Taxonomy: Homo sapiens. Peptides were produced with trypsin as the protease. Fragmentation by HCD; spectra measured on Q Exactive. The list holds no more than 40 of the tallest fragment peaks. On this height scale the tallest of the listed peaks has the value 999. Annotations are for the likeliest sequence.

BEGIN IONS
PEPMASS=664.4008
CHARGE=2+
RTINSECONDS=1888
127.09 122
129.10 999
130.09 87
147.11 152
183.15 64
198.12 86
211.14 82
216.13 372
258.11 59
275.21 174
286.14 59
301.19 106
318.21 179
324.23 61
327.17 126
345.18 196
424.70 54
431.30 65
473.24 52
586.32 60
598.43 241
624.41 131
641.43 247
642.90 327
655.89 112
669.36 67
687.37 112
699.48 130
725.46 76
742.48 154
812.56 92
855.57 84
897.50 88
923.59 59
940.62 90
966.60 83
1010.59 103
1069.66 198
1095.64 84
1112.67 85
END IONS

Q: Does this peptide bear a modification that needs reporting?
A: Yes. What should be reported: carbamylation on K10.

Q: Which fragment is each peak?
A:
- y1 +K, 147.11
- y2 +K(carb), 318.21
- y3 +I, 431.30
- y5 +PL, 641.43
- y6 +T, 742.48
- y7 +L, 855.57
- y9 +EQ, 1112.67
- b2 +SK, 216.13
- b3 +E, 345.18
- b4 +Q, 473.24
- b5 +L, 586.32
- b6 +T, 687.37
- b8 +PL, 897.50
- b9 +I, 1010.59
- y1-H2O, 129.10
- y1-NH3, 130.09
- y2-NH3, 301.19
- y5-NH3, 624.41
- y6-NH3, 725.46
- y8-NH3, 966.60
- y9-NH3, 1095.64
- b2-H2O, 198.12
- b3-H2O, 327.17
- b6-H2O, 669.36
- prec-NH3^2, 655.89
- internal PL-CO, 183.15
- internal PL, 211.14
- internal EQ, 258.11
- internal PLI, 324.23

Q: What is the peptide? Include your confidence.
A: SKEQLTPLIK(carb)K 90%

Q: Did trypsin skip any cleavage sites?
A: The enzyme failed to cut after K2, giving a count of 1.

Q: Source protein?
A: Apolipoprotein A-II (APOA2, P02652), residues 68 to 78.